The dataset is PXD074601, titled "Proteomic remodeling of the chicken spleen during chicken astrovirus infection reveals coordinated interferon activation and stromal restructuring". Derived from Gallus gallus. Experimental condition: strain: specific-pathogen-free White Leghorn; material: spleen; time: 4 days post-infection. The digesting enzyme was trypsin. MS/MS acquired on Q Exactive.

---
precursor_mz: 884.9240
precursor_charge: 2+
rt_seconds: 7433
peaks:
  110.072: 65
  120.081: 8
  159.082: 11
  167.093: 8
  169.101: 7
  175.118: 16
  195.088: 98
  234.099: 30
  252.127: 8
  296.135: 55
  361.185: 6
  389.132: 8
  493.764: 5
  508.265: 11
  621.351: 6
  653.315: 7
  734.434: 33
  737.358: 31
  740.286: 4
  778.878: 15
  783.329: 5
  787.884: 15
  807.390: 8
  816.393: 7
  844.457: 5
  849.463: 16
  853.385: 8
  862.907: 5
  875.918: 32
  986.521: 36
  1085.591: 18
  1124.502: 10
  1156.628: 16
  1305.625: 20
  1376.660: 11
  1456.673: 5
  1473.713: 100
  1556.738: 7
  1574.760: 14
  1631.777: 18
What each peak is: 110.072: imm. H, 120.081: imm. F, 167.093: a_2, 175.118: y_1, 195.088: b_2, 296.135: b_3, 389.132: internal-PAC[Methylthio]A, 493.764: y_7(2+), 508.265: y_3, 621.351: y_4, 653.315: y_10(2+), 734.434: y_5, 737.358: y_12(2+), 778.878: y_13-18(2+), 783.329: b_8, 787.884: y_13(2+), 807.390: y_14-18(2+), 816.393: y_14(2+), 849.463: y_6, 875.918: prec-18(2+), 986.521: y_7, 1085.591: y_8, 1156.628: y_9, 1305.625: y_10, 1376.660: y_11, 1456.673: y_12-17, 1473.713: y_12, 1556.738: y_13-18, 1574.760: y_13, 1631.777: y_14
Best hit: HGTPAC[Methylthio]AVHDLIFWR
Conf.: confident, 99%
Calculated monoisotopic mass: 1767.8338 Da
Mass error: -0.2 ppm
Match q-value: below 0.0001
Measured neutral mass: 1767.833 Da